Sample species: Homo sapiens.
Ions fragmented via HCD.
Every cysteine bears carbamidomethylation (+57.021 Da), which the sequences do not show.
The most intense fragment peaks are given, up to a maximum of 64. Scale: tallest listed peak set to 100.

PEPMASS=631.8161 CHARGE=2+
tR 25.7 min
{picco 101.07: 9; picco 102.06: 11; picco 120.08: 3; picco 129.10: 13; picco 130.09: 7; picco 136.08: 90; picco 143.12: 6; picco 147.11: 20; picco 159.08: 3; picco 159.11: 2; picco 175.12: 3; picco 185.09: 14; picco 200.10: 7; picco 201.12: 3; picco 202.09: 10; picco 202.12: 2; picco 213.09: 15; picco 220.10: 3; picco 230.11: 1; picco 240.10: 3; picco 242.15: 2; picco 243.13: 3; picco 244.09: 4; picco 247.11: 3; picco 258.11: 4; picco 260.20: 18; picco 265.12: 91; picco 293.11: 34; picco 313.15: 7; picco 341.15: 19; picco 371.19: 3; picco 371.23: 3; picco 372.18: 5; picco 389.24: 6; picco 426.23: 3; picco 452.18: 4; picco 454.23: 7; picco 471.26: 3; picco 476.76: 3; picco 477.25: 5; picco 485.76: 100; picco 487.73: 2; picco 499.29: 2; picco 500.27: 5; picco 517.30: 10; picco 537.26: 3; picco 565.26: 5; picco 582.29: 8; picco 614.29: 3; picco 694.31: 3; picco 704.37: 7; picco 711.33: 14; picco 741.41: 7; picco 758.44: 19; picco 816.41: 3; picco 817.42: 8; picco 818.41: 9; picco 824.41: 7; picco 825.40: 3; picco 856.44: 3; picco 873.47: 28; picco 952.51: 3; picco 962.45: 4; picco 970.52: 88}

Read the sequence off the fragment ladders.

The precursor is at m/z 631.8161, its charge is 2+, and its neutral mass is 1261.618 Da.

y series, reading in from the C-terminus, initial value water plus a proton (19.018):
y1 147.11: +128.09 = K
y2 260.20: +113.09 = L/I
y3 389.24: +129.04 = E
y4 517.30: +128.06 = Q
y6 758.44: +241.14 = maybe L/I + Q; order not shown
y7 873.47: +115.03 = D
y8 970.52: +97.05 = P
From the end of the y ladder to the whole peptide (MH+): 292.10 = maybe E + Y; order not shown

Putting the steps together: <292.10>PD<241.14>QELK. This is not a full sequence. Mass does not tell L from I, so L stands for either.

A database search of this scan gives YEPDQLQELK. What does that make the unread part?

292.10: YE, 292.106 by calculation
241.14: QL, 241.143 by calculation
Calculated mass 1261.619 Da; observed 1261.618 Da.

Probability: 0.99
Fragment ions: 101.07 immonium Q, 102.06 immonium E, 129.10 y1-H2O+, 130.09 y1-NH3+, 136.08 immonium Y, 147.11 y1+, 185.09 PD-CO internal, 213.09 PD internal, 230.11 QE-CO internal, 240.10 QE-H2O internal, 242.15 QL internal, 243.13 EL internal, 244.09 DQ internal, 258.11 QE internal, 260.20 y2+, 265.12 a2+, 293.11 b2+, 341.15 PDQ internal, 371.19 LQE internal, 371.23 y3-H2O+, 389.24 y3+, 454.23 PDQL internal, 476.76 y8-H2O++, 477.25 y8-NH3++, 485.76 y8++, 499.29 y4-H2O+, 500.27 y4-NH3+, 517.30 y4+, 582.29 PDQLQ internal, 711.33 PDQLQE internal, 741.41 y6-NH3+, 758.44 y6+, 856.44 y7-NH3+, 873.47 y7+, 952.51 y8-H2O+, 970.52 y8+